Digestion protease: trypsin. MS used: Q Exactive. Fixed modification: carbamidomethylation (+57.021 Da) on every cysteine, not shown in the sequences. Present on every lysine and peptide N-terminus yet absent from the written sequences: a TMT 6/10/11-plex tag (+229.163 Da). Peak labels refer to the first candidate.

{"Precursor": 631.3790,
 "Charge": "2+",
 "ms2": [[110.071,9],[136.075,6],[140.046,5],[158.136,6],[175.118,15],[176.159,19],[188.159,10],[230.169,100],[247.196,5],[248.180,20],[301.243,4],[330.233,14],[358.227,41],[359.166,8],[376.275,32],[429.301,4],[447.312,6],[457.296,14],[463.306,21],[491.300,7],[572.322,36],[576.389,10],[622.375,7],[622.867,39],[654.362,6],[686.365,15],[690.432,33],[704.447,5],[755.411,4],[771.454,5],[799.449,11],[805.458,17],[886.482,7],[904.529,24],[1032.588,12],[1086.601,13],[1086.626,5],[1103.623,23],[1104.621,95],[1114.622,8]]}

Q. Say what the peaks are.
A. [(230.169, "intact tag"), (358.227, "b1"), (622.867, "p-17^2"), (572.322, "b3"), (690.432, "y4"), (376.275, "y1"), (904.529, "y6"), (463.306, "y2"), (805.458, "y5"), (686.365, "b4"), (330.233, "a1"), (457.296, "b2"), (799.449, "b5"), (576.389, "y3"), (622.375, "p-18^2"), (886.482, "b6"), (771.454, "a5"), (429.301, "a2")]

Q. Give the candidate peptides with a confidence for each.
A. QVDNLSK, almost certain

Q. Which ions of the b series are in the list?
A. b1, b2, b3, b4, b5 and b6.

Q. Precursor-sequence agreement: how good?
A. The calculated m/z equals 631.3794; accordingly, the error equals -0.7 ppm.